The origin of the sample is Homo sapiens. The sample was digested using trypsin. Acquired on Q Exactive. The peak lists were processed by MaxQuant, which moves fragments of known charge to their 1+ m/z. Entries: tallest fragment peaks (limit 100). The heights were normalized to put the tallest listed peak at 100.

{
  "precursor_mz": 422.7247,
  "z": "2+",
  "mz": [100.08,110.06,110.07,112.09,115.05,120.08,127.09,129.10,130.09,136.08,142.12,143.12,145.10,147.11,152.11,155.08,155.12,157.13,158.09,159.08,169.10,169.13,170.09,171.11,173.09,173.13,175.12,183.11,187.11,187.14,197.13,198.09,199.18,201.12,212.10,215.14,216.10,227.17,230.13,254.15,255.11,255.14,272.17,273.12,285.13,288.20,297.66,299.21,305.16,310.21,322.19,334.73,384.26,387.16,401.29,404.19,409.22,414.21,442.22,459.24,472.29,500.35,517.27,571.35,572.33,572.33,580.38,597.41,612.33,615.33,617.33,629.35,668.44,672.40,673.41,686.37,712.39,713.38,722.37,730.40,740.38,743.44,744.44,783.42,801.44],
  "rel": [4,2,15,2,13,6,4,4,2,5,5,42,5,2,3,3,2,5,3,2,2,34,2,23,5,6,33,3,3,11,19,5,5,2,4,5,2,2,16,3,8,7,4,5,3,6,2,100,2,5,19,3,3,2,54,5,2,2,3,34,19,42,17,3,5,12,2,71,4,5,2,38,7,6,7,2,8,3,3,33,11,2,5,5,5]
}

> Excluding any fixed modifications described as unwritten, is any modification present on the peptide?
Yes, carbamylation on the N-terminus.

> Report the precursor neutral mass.
Using (m/z − 1.00728) × 2, the mass is 843.435 Da.

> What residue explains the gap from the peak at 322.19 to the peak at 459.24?
The gap equals 137.05 and corresponds to histidine (H), which has a residue mass of 137.06.

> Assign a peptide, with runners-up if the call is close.
[Carbamyl]-ATGLHFR
Confidence: fairly high
Also possible: none close

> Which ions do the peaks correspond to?
y1 = 175.12 | y2 = 322.19 | y3 = 459.24 | y4 = 572.33 | y5 = 629.35 | y6 = 730.40 | b1 = 115.05 | b2 = 216.10 | b3 = 273.12 | y1-NH3 = 158.09 | y2-NH3 = 305.16 | y3-NH3 = 442.22 | y5-NH3 = 612.33 | y6-H2O = 712.39 | b2-H2O = 198.09 | b3-H2O = 255.11 | prec-NH3 2+ = 414.21 | int(TGLH) = 409.22 | imm. H = 110.07 | imm. R-NH3 = 112.09 | imm. F = 120.08

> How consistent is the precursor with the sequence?
Referenced to the computed m/z of 422.7248, the error is -0.3 ppm.

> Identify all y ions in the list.
y1, y2, y3, y4, y5 and y6.

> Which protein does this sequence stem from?
Ras GTPase-activating-like protein IQGAP1 (IQGAP1, P46940), residues 105 to 111; the same sequence is also encoded elsewhere (other genes: 1).